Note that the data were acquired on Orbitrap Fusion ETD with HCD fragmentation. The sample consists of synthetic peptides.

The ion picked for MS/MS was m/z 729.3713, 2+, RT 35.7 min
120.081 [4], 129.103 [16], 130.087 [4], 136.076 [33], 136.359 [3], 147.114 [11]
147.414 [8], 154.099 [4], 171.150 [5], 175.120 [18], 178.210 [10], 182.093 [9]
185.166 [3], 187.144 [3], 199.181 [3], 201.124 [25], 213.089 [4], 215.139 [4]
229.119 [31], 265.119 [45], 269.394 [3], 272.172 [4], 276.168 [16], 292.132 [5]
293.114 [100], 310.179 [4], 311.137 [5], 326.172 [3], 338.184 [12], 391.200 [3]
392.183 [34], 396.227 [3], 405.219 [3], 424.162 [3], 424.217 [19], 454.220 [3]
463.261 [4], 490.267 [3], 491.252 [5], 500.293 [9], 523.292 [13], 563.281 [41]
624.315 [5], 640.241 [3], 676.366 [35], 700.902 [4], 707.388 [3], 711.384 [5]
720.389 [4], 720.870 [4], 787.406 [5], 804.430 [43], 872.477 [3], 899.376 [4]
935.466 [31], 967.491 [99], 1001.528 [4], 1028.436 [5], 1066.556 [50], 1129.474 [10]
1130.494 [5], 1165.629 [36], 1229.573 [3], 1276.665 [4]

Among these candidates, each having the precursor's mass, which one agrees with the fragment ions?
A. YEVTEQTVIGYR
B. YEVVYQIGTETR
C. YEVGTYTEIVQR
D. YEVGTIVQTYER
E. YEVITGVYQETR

Choice B, YEVVYQIGTETR.

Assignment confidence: 99%
Fragment ions: 136.076 (Y immonium); 175.120 (y1); 201.124 (internal-EV-CO); 229.119 (internal-EV); 265.119 (a2); 276.168 (y2); 292.132 (internal-YQ); 293.114 (b2); 391.200 (internal-VYQ); 392.183 (b3); 405.219 (internal-YQI); 463.261 (a4); 490.267 (internal-VVYQ); 491.252 (b4); 563.281 (y5); 676.366 (y6); 804.430 (y7); 967.491 (y8); 1066.556 (y9); 1165.629 (y10); 1276.665 (y11-H2O)